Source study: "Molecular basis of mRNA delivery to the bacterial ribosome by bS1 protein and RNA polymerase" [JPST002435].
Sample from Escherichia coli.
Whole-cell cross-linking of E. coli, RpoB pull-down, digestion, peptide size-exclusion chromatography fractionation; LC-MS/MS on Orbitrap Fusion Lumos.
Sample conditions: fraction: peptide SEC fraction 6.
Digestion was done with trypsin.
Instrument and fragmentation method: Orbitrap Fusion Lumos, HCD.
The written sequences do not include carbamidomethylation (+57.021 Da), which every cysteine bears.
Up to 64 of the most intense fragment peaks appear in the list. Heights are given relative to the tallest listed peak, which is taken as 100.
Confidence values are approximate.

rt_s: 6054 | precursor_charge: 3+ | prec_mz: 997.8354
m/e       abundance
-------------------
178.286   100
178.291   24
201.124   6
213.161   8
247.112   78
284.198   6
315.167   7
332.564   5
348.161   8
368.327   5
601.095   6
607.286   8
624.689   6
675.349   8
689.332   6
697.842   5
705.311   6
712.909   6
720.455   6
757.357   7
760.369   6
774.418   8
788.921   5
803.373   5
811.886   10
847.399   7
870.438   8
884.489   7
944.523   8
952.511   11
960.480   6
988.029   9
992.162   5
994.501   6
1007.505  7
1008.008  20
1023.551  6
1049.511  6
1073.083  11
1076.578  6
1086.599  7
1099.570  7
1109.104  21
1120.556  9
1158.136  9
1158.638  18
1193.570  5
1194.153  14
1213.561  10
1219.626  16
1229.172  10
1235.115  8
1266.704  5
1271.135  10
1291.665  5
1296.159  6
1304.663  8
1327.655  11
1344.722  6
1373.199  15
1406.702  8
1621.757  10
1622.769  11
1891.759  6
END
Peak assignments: 213.161 b2, 247.112 y2, 284.198 b3, 315.167 internal-SAGV, 348.161 y3, 689.332 y7, 760.369 y8, 847.399 y9, 960.480 y10, 992.162 precursor-NH3 3+, 1049.511 b10, 1120.556 b11, 1219.626 b12, 1621.757 b16, 1622.769 b16 13C
Assignment: LVAPAGDFFMAVADDTPVTLISAGVGQTPM, 90%
Molecular formula: C134H211N31O42S2
Mass error: +2.5 ppm
Explained intensity: 27%
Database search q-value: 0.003
From protein: Flavohemoprotein (hmp, Q7ABK6)
Protein positions: 245-274
Organism: Escherichia coli
Observed mass: 2990.484 Da
Specificity: one end was not made by the enzyme